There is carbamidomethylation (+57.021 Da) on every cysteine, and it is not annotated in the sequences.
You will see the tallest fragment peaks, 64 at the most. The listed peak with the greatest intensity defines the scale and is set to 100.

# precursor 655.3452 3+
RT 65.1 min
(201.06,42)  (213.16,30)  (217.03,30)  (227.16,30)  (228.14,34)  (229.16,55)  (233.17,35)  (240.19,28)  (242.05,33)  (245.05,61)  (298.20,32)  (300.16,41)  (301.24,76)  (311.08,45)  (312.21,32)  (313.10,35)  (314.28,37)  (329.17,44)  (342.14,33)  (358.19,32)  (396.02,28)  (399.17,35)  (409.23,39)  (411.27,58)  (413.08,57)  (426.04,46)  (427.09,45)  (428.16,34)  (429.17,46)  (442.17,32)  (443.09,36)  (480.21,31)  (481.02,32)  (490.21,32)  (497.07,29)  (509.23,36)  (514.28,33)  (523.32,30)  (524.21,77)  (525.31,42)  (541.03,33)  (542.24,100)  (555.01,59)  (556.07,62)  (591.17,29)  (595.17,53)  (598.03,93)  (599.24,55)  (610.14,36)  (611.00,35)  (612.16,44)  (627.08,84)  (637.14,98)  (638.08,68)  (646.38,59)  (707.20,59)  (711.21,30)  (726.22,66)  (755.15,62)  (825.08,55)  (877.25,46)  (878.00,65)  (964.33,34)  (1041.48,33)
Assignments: 213.16 -> b2+ | 396.02 -> b4-NH3+ | 409.23 -> y3+ | 413.08 -> b4+ | 523.32 -> b5-H2O+ | 524.21 -> y4+ | 595.17 -> y5+ | 726.22 -> y6+ | 1041.48 -> y9+
Best hit: LVAEQLLGVSEVMADFSR 0.99
PTMs: none
Chemical formula: C86H142N22O28S
Error: +2.7 ppm
Matched intensity: 14%
Bonds covered: 7 of 17
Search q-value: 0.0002
Species: Bacillus subtilis

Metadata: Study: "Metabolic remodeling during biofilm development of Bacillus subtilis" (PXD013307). Sample species: Bacillus subtilis subsp. subtilis NCIB 3610 = ATCC 6051 = DSM 10. Experimental condition: strain: NCIB 3610; material: pellicle biofilm cells; time: 32 h. The peptides come from proteins digested with trypsin. The data were collected using HCD fragmentation. Expect fragment mass errors of up to 0.5 m/z.